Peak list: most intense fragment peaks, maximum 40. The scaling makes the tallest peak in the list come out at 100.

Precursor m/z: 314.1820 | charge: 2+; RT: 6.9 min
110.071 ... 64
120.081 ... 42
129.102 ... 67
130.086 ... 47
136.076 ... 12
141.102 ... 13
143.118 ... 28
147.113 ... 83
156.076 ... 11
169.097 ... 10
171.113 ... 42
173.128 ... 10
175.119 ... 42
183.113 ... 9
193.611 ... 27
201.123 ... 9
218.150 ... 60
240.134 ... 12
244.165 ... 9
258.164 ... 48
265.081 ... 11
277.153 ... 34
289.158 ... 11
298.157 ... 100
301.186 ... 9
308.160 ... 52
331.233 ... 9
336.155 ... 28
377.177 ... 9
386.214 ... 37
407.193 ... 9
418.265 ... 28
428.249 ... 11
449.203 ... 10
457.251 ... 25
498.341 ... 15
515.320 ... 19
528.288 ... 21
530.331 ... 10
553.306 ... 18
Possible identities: {"VAAPGGR": "firm"}
Chemical formula: C26H46N10O8; Error: -0.9 ppm; Explained intensity: 22%; Bonds covered: 5 of 6; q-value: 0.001; Order not fixed by the main ion series: none
Peaks accounted for: y1 at 175.119, b2 at 171.113, y4 at 386.214, a2 at 143.118, y4++ at 193.611, y5 at 457.251, y6 at 528.288, AAP internal at 240.134, y3 at 289.158

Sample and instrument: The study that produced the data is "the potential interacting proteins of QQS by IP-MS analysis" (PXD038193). This one is from Arabidopsis thaliana. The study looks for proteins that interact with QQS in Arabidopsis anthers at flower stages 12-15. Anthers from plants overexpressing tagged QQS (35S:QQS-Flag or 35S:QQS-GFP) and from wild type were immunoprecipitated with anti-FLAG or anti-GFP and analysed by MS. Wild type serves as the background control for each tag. Conditions of this sample: material: anthers; time: flower stage 12-15; genotype: QQS overexpression (35S:QQS-Flag); extract: anti-FLAG immunoprecipitation. Protein cleavage by trypsin. Acquired on LTQ with HCD.